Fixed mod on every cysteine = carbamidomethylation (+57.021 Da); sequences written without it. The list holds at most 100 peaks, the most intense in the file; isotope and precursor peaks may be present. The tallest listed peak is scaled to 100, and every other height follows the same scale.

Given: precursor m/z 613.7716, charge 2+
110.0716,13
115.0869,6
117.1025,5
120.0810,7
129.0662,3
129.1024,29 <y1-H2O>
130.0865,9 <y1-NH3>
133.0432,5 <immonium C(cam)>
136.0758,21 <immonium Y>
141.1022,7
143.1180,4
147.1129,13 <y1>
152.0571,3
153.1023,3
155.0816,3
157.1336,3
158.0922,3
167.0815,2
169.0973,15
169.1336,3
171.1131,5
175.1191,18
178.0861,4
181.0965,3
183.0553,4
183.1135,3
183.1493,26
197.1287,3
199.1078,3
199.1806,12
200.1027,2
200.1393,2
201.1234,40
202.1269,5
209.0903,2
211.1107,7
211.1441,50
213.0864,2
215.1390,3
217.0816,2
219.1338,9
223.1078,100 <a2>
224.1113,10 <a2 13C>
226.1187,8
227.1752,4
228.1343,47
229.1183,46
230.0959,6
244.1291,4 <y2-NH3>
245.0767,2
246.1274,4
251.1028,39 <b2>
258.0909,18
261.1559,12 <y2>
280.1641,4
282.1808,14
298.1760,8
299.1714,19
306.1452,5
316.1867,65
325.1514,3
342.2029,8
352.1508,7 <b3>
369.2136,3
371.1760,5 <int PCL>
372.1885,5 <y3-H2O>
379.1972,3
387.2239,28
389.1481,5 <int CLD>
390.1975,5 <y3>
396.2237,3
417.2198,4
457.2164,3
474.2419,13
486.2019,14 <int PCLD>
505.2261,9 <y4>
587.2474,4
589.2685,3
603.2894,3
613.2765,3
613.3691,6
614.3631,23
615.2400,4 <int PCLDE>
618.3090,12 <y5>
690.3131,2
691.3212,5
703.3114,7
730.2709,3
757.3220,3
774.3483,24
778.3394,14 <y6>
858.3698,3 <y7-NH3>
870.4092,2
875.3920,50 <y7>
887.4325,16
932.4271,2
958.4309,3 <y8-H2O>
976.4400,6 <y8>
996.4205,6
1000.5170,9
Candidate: SYTPCLDENK
Chance of being right: 99%
Modifications: only the fixed ones; Theoretical neutral mass: 1225.5285 Da; Backbone bonds with an ion: 8 of 9; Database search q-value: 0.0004; Order not shown by the fragments: S1-Y2

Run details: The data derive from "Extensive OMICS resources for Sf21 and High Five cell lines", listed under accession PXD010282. The study's record names Spodoptera frugiperda and Trichoplusia ni. Recorded for this sample: strain: Sf21; material: cells; extract: tryptic peptides, high pH reversed-phase prefractionated; method: MaxQuant Andromeda peak list, HCD FTMS. The proteins were cleaved with trypsin. Processing: isotope clusters collapsed and converted to charge 1; other peaks left as measured.